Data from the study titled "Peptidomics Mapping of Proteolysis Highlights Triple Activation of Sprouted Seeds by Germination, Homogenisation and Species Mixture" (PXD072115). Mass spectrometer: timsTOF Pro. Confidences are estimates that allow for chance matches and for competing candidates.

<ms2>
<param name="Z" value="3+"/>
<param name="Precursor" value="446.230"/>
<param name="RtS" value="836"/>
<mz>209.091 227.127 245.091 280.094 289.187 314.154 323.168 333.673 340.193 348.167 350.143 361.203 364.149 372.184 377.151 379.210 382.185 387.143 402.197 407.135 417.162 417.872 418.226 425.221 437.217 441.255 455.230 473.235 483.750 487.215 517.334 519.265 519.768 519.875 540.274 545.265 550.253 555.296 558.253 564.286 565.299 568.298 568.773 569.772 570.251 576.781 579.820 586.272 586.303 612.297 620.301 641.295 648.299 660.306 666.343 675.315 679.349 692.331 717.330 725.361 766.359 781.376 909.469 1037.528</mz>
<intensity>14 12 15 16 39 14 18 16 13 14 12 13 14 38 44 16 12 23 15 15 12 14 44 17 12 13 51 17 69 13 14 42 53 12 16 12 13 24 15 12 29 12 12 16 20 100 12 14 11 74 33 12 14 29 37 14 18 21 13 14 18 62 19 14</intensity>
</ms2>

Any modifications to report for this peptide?
No reportable modification.

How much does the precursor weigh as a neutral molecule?
The expression (m/z − 1.00728) × 3 evaluates to 1335.668 Da.

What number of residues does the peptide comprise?
Length: 13 residues.

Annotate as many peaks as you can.
576.781 -> y11++, 612.297 -> y12++, 483.750 -> y9++, 781.376 -> y7, 519.768 -> y10++ isotope, 455.230 -> y8++, 418.226 -> y4, 519.265 -> y10++, 289.187 -> y3, 372.184 -> int DAGK, 666.343 -> y6, 565.299 -> y5, 909.469 -> y8, 333.673 -> y6++, 402.197 -> int GKDT, 1037.528 -> y10, 364.149 -> int DTF, 382.185 -> y7-H2O++

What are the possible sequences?
IADAGKDTFEAAK (0.99)